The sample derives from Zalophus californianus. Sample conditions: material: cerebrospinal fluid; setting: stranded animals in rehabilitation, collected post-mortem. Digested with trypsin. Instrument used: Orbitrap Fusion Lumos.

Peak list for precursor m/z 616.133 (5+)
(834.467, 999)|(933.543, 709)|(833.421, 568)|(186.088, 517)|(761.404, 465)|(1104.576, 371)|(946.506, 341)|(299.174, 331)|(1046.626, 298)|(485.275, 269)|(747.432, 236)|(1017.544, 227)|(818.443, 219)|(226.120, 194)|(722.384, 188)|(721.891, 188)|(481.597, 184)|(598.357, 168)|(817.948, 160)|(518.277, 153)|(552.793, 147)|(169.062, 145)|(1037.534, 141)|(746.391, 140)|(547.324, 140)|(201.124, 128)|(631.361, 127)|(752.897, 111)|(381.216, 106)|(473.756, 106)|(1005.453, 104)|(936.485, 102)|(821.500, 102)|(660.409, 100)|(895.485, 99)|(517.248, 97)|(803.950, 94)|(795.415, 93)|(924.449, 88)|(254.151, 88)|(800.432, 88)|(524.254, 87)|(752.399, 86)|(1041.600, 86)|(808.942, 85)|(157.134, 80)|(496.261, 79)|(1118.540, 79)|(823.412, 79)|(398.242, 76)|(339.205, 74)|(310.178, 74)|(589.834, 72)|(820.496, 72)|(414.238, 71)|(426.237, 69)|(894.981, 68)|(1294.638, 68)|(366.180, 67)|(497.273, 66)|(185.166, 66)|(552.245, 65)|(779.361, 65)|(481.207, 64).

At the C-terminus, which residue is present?
Lysine [K].

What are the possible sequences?
KVADALTTAVAHIDDLPGALSALSDLHAYK
Confidence: 0.99

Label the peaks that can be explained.
201.12 is LS internal, 226.12 is PGA internal, 310.18 is y2, 339.21 is LPGA internal, 366.18 is HID internal, 381.22 is y3, 414.24 is b4, 426.24 is PGALS internal, 473.76 is y8 2+, 481.21 is HIDD internal, 481.60 is y14 3+, 485.28 is b5, 497.27 is PGALSA internal, 518.28 is y4, 552.79 is y10 2+, 589.83 is b12 2+, 598.36 is b6, 631.36 is y5, 721.89 is y14 2+, 746.39 is y6, 752.40 is b15-H2O 2+, 752.90 is b15-NH3 2+, 761.40 is b15 2+, 808.94 is b16-H2O 2+, 817.95 is b16 2+, 818.44 is b16 2+ 13C, 833.42 is y7, 894.98 is b18 2+, 895.49 is b18 2+ 13C, 946.51 is y8, 1017.54 is y9, 1041.60 is b11, 1104.58 is y10

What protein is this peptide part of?
Hemoglobin subunit alpha (HBA1, A0A6J2EM93), residues 62 to 91.

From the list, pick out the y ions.
y2, y3, y4, y5, y6, y7, y8, y9, y10 and y14.